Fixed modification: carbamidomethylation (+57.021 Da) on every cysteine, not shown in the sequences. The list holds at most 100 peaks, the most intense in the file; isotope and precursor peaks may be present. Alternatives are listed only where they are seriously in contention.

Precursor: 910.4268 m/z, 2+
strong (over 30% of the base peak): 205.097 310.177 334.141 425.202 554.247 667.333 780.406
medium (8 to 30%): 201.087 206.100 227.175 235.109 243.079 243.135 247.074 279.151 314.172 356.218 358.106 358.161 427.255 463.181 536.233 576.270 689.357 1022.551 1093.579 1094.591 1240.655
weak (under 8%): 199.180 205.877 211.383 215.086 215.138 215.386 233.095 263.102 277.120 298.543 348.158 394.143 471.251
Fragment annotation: 199.18 LL-CO internal, 201.09 AE internal, 205.10 b2+, 206.10 b2+ M+1, 215.14 EL-CO internal, 227.18 LL internal, 235.11 DF-CO internal, 243.14 EL internal, 247.07 MD internal, 263.10 DF internal, 277.12 FE internal, 310.18 y2+, 314.17 AEL internal, 334.14 b3+, 348.16 FAE internal, 356.22 ELL internal, 358.16 LED internal, 394.14 MDF internal, 425.20 y3+, 427.26 AELL internal, 463.18 DFAE internal, 536.23 y4-H2O+, 554.25 y4+, 667.33 y5+, 780.41 y6+, 1022.55 y8+, 1093.58 y9+, 1094.59 y9+ M+1, 1240.66 y10+
Peptide: GFEMDFAELLLEDYK
Confidence: 99%
Modifications: none; Chemical formula: C84H122N16O27S; Calculated mass: 1818.8386 Da; Share of listed intensity explained: 86%; Bond coverage: 10 of 14; Observed mass: 1818.839 Da; Order taken from the database: G1-F2, M4-D5, E8-L9, Y14-K15

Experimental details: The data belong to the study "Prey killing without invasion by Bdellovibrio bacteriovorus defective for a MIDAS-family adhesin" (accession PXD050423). Experimental condition: organism: Escherichia coli prey with Bdellovibrio bacteriovorus predator; strain: B. bacteriovorus HD100 Δbd0875 on E. coli S17-1; material: empty bdelloplasts enriched by Percoll gradient; genotype: predator deletion of bd0875 (MIDAS adhesin). Proteolysis was carried out with trypsin. Which instrument and fragmentation? Q Exactive and HCD.